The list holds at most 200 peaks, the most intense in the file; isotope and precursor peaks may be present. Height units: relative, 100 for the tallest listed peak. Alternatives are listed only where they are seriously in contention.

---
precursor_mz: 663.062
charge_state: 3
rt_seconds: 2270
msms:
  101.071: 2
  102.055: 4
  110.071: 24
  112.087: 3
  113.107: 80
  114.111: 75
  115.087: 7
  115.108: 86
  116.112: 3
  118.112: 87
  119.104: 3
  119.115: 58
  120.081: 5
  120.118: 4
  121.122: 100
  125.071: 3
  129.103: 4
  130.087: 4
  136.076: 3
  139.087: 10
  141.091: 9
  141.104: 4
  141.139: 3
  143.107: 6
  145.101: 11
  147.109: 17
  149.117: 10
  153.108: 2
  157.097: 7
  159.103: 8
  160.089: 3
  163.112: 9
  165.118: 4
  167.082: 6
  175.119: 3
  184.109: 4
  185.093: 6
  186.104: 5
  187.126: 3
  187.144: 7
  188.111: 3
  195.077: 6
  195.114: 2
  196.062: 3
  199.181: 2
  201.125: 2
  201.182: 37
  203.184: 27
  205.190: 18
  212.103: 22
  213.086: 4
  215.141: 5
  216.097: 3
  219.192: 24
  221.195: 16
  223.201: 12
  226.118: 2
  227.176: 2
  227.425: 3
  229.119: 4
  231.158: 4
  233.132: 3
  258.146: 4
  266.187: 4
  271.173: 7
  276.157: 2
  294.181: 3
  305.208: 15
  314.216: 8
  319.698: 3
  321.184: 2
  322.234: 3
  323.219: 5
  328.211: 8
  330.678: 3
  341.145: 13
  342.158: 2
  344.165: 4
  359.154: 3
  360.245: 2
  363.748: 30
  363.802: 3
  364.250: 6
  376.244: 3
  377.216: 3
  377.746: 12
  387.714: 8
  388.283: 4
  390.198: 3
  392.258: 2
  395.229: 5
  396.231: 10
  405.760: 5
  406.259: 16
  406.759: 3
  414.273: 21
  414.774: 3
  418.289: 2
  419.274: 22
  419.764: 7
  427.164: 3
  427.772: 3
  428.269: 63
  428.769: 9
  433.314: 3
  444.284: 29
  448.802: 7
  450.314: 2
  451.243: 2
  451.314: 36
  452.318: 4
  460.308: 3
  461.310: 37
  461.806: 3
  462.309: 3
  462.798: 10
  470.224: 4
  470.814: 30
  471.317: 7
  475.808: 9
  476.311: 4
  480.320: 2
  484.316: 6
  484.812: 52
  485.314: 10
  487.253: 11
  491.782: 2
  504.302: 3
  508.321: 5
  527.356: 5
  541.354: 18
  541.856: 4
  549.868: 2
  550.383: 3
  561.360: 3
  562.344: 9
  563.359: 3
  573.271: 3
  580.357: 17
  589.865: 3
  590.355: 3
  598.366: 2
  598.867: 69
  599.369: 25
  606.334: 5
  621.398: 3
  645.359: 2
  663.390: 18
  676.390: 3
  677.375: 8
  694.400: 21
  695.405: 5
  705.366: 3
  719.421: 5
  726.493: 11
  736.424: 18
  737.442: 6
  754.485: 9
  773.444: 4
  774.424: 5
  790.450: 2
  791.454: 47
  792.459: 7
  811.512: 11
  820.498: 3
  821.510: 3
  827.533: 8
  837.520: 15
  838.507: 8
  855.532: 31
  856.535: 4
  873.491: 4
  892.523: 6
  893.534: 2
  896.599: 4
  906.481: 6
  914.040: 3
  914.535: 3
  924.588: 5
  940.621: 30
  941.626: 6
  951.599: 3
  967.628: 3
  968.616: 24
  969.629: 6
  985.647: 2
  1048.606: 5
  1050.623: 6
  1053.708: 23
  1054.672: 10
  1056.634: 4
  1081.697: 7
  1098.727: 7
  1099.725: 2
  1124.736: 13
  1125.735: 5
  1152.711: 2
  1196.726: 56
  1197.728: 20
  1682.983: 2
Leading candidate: (+304.21)-RPPVTLLDPNEK(+304.21)
ID confidence: 99%
Mods: an iTRAQ 8-plex tag on the N-terminus and an iTRAQ 8-plex tag on K12
Chemical formula: C75[13C]14H151N23[15N]2O25
Calculated monoisotopic mass: 1986.1723 Da
Marked peaks:
m/z 102.055: imm. E
m/z 112.087: imm. R-NH3
m/z 113.107: tag reporter
m/z 114.111: tag reporter
m/z 115.108: tag reporter
m/z 116.112: tag reporter
m/z 118.112: tag reporter
m/z 119.104: tag reporter
m/z 119.115: tag reporter
m/z 120.118: tag reporter
m/z 121.122: tag reporter
m/z 184.109: int PN-CO
m/z 185.093: int DP-CO
m/z 187.144: int TL-CO
m/z 195.114: int PP
m/z 199.181: int LL-CO
m/z 212.103: int PN
m/z 213.086: int DP
m/z 215.141: int TL
m/z 227.176: int LL
m/z 229.119: int LD
m/z 231.158: b1 2+
m/z 271.173: b2-NH3 2+
m/z 294.181: int PPV
m/z 319.698: b3-NH3 2+
m/z 328.211: b3 2+
m/z 341.145: int PNE
m/z 377.746: b4 2+
m/z 387.714: y4-NH3 2+
m/z 395.229: int PPVT
m/z 396.231: y4 2+
m/z 428.269: b5 2+
m/z 428.769: b5 2+ iso1
m/z 433.314: a1
m/z 451.314: y1
m/z 452.318: y1 iso1
m/z 461.310: b1
m/z 462.309: b1 iso1
m/z 475.808: b6-H2O 2+
m/z 476.311: b6-H2O 2+ iso1
m/z 484.812: b6 2+
m/z 485.314: b6 2+ iso1
m/z 541.354: b7 2+
m/z 541.856: b7 2+ iso1
m/z 562.344: y2-H2O
m/z 580.357: y2
m/z 589.865: b8-H2O 2+
m/z 590.355: b8-NH3 2+
m/z 598.867: b8 2+
m/z 599.369: b8 2+ iso1
m/z 621.398: int PPVTLL
m/z 676.390: y3-H2O
m/z 677.375: y3-NH3
m/z 694.400: y3
m/z 695.405: y3 iso1
m/z 726.493: a4
m/z 754.485: b4
m/z 773.444: y4-H2O
m/z 774.424: y4-NH3
m/z 791.454: y4
m/z 792.459: y4 iso1
m/z 827.533: a5
m/z 837.520: b5-H2O
m/z 838.507: b5-NH3
m/z 855.532: b5
m/z 856.535: b5 iso1
m/z 906.481: y5
m/z 940.621: a6
m/z 941.626: a6 iso1
m/z 968.616: b6
m/z 1053.708: a7
m/z 1081.697: b7
m/z 1196.726: b8
m/z 1197.728: b8 iso1

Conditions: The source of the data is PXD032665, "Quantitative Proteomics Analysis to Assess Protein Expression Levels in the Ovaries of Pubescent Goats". Species sampled: Capra hircus. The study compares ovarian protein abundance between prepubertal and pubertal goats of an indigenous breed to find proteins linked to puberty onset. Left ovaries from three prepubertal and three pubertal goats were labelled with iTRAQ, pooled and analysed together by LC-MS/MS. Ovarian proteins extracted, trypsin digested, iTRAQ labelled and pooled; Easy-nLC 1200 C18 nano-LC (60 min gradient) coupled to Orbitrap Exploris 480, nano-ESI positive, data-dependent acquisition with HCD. Recorded for this sample: strain: Anhui white goat; material: ovary; itraq mix: prepubertal and pubertal ovaries. Protein cleavage by trypsin.